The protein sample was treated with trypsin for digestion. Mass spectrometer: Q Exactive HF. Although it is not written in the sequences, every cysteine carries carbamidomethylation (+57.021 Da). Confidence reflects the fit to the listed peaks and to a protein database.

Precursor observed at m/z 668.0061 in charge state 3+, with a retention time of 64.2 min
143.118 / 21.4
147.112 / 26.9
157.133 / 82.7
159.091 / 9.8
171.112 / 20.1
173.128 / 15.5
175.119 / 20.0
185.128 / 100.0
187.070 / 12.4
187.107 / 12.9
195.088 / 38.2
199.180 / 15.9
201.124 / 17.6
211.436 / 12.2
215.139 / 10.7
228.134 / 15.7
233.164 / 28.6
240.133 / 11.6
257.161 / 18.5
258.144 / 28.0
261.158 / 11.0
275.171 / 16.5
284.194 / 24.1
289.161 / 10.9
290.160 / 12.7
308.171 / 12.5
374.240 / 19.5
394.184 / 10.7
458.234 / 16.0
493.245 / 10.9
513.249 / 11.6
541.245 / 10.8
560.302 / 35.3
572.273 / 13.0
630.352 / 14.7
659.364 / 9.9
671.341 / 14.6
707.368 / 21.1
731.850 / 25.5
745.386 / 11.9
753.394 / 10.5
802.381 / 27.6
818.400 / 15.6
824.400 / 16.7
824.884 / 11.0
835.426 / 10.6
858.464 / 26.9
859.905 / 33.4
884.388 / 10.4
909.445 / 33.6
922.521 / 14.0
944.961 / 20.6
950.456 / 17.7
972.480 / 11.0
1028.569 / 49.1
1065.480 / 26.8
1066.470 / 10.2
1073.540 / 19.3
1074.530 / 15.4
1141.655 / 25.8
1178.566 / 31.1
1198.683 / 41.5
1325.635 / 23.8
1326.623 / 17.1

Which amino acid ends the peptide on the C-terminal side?
The residue is lysine (K).

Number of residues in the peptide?
Number of residues: 18.

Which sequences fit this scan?
LAVAGQHFLDDQFGEVQK
How sure: firm, 99%

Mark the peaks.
[(143.12, "int AV-CO"), (147.11, "y1"), (157.13, "a2"), (171.11, "int AV"), (185.13, "b2"), (187.07, "int GE"), (228.13, "int VQ"), (233.16, "int FL-CO"), (257.16, "y2-H2O"), (258.14, "y2-NH3"), (261.16, "int FL"), (275.17, "y2"), (284.19, "b3"), (374.24, "y3"), (394.18, "int AGQH"), (560.30, "y5"), (659.36, "b7-H2O"), (707.37, "y6"), (731.85, "y12++"), (818.40, "y7-NH3"), (835.43, "y7"), (859.91, "y15++"), (909.45, "y16++"), (944.96, "y17++"), (950.46, "y8"), (1065.48, "y9"), (1178.57, "y10"), (1325.64, "y11")]
Likely also present: HGIGIIDIVENR (2+, m/z 668.37): y1 175.12, b2 195.09, y2 289.16, b3 308.17, y5 630.35, y6 745.39, y7 858.46, y9 1028.57, y10 1141.66, y11 1198.68